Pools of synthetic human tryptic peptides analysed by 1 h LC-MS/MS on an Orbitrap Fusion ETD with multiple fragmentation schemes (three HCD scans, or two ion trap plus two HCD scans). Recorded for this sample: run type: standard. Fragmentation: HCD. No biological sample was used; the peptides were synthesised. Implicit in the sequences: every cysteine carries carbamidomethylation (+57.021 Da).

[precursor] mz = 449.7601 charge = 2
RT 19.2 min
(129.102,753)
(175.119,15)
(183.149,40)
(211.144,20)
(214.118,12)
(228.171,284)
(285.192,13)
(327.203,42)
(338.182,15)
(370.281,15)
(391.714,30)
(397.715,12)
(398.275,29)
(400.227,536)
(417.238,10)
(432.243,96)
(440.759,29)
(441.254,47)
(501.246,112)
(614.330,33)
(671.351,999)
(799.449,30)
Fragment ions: y1 = 175.12 | y2 = 338.18 | y3 = 501.25 | y4 = 614.33 | y5 = 671.35 | y6 = 799.45 | y6(2+) = 400.23 | b2 = 228.17 | b3 = 285.19 | b4 = 398.28 | y6-17(2+) = 391.71 | b2-17 = 211.14 | a4 = 370.28 | precursor-18(2+) = 440.76
Likeliest peptide: VKGIYYR [very high]
Mods: none | Chemical formula: C43H67N11O10 | Calculated mass: 897.5072 Da | Backbone bonds with an ion: 6 of 6 | Precursor neutral mass: 897.506 Da